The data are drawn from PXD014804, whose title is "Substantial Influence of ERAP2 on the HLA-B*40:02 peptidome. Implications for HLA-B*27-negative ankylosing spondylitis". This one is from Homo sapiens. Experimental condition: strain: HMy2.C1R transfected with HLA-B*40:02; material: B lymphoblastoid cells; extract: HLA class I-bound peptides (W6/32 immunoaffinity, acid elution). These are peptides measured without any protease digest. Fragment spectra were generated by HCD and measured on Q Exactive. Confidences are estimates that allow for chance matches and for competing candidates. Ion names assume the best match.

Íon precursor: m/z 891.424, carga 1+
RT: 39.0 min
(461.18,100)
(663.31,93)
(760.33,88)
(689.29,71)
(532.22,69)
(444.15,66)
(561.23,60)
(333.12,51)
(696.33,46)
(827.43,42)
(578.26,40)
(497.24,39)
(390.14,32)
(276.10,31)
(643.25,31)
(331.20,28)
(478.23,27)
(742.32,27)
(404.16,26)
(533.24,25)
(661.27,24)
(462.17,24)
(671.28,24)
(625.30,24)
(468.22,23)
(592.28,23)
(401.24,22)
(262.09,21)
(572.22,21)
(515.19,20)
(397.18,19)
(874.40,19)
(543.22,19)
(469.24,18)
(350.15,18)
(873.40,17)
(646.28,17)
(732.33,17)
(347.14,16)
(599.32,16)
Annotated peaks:
y3+ 331.20
y4+ 478.23
y6+ 592.28
y7+ 663.31
b6+ 561.23
b7+ 689.29
b8+ 760.33
y7-NH3+ 646.28
b6-CH4SO+ 497.24
b6-H2O+ 543.22
b7-CH4SO+ 625.30
b7-H2O+ 671.28
b8-CH4SO+ 696.33
b8-H2O+ 742.32
a6+ 533.24
a8+ 732.33
p-CH4SO+ 827.43
p-H2O+ 873.40
p-NH3+ 874.40
internal-GGM[Oxidation] 262.09
internal-GM[Oxidation]Q 333.12
internal-M[Oxidation]QA 347.14
internal-GGM[Oxidation]Q 390.14
internal-GM[Oxidation]QA 404.16
Peptide matches:
* VEAGGM[Oxidation]QAL [0.99]
Calculated monoisotopic mass: 890.4168 Da
Share of listed intensity explained: 61%
Backbone bonds with an ion: 6 of 8